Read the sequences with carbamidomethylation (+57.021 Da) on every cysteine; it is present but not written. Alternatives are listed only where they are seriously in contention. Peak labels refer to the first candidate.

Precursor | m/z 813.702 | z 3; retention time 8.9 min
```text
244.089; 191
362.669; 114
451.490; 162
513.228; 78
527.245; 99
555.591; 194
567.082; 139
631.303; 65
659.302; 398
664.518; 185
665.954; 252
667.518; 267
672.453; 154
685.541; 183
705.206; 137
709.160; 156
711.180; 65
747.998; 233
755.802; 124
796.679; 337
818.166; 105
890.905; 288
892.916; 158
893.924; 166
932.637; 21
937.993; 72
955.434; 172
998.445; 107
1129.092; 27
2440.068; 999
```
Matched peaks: y6++ = 362.669; y15++ = 890.905; y17++ = 998.445; b6+ = 659.302; b5-H2O+ = 513.228; a6+ = 631.303
Putative peptide: LSNESQPLLNHDDHDHSHESK (0.60)

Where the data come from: Derived from Saccharomyces cerevisiae. Conditions of this sample: strain: BY4741; material: isolated vacuoles; genotype: vps35 deletion; time: stationary phase. The proteins underwent trypsin digestion. Run on timsTOF Pro.